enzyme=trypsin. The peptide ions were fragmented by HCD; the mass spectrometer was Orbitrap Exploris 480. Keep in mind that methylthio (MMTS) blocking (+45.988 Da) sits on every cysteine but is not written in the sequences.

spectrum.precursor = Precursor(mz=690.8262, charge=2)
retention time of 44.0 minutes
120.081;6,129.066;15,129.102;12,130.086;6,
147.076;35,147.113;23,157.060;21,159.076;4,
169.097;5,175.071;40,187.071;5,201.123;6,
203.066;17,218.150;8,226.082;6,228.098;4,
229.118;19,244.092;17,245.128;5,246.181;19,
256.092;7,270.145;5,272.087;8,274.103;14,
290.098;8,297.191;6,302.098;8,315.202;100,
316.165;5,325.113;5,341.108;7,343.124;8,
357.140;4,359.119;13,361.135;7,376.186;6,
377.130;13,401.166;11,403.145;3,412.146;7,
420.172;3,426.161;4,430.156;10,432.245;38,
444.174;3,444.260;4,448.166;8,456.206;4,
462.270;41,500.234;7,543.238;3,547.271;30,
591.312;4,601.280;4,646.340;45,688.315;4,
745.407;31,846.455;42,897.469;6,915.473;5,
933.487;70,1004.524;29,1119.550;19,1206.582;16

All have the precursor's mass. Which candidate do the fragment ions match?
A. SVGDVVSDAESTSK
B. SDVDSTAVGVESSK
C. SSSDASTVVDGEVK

The answer is C, SSSDASTVVDGEVK. The b and y ion matches total 1 for A, 2 for B and 14 for C.

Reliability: 0.99
Peaks accounted for:
129.102 y1-H2O+
130.086 y1-NH3+
147.076 a2+
147.113 y1+
157.060 b2-H2O+
159.076 int. AS
175.071 b2+
187.071 int. DA
201.123 int. TV
203.066 int. SD
229.118 int. EV
244.092 b3-H2O+
246.181 y2+
256.092 int. SDA-H2O
272.087 int. SSD-H2O
274.103 int. SDA
290.098 int. SSD
302.098 int. DGE
359.119 b4-H2O+
361.135 int. SSDA
377.130 b4+
401.166 int. VDGE
420.172 a5+
430.156 b5-H2O+
432.245 y4+
448.166 b5+
547.271 y5+
646.340 y6+
745.407 y7+
846.455 y8+
915.473 y9-H2O+
933.487 y9+
1004.524 y10+
1119.550 y11+
1206.582 y12+